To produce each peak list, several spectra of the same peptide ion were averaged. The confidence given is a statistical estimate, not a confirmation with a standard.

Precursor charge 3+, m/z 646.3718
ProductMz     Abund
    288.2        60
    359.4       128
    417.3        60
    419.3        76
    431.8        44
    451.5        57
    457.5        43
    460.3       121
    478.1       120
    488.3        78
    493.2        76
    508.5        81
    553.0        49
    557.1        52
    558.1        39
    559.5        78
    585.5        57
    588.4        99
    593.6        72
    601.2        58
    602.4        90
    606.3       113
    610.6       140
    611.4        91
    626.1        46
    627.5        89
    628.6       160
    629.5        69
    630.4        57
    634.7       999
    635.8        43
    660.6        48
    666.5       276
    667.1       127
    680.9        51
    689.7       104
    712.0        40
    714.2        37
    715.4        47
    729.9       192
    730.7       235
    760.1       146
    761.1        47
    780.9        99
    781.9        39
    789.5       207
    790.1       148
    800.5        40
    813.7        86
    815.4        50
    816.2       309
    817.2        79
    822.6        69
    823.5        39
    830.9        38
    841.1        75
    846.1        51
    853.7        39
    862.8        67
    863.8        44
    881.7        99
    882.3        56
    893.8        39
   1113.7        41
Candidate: [iTRAQ8plex]-SPLLFLENIQTTTR
How sure: 0.90
Modifications: an iTRAQ 8-plex tag on the N-terminus
Molecular formula: C80[13C]7H145N22[15N]O26
Calculated mass: 1936.0936 Da
Order not shown by the fragments: S1-L3, F5-E7, N8-I9, T12-R14
What each peak is: 478.1: y4, 606.3: y5, 417.3: y7^2, 602.4: b3, 715.4: b4, 666.5: b9^2, 730.7: b10^2, 780.9: b11^2, 460.3: y4-18

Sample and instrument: Organism of origin: Arabidopsis thaliana. Method used for fragmentation: CID. Fragment masses are of low resolution, good to about 0.5 m/z.